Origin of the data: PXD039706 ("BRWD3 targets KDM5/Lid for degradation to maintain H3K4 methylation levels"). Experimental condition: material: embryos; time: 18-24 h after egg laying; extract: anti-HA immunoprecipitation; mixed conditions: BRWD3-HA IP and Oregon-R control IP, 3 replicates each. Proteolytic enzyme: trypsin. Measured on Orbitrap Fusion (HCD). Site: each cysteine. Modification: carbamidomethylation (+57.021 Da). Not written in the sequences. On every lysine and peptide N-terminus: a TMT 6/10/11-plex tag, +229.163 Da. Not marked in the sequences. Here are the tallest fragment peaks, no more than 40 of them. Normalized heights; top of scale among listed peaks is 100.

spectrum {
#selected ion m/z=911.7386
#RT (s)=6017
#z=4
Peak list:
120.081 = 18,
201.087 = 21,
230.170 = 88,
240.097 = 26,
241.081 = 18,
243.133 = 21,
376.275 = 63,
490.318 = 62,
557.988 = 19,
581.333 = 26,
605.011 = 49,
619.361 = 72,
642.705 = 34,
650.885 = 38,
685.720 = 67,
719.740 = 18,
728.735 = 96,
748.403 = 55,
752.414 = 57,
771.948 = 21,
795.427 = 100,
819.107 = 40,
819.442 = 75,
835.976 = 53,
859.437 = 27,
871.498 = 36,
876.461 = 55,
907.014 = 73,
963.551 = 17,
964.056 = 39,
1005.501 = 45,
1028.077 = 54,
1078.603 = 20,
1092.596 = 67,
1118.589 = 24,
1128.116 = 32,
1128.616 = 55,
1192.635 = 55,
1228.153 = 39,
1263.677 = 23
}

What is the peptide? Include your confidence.
RLEAEKDELQAALEEAEAALEQEENK
P(correct): 0.99
Alternative assignments: none

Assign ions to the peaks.
201.087  int EA
230.170  tag ion
243.133  int LE
376.275  y1
490.318  y2
581.333  b11³⁺
605.011  b12³⁺
619.361  y3
642.705  b13³⁺
650.885  b7²⁺
685.720  b14³⁺
728.735  b15³⁺
748.403  y4
752.414  b16³⁺
771.948  b9²⁺
795.427  b17³⁺
819.107  b18³⁺
819.442  b18³⁺ 13C
835.976  b10²⁺
859.437  y5-NH3
871.498  b11²⁺
876.461  y5
907.014  b12²⁺
963.551  b13²⁺
1005.501  y6
1028.077  b14²⁺
1092.596  b15²⁺
1118.589  y7
1128.116  b16²⁺
1128.616  b16²⁺ 13C
1192.635  b17²⁺
1228.153  b18²⁺
1263.677  b19²⁺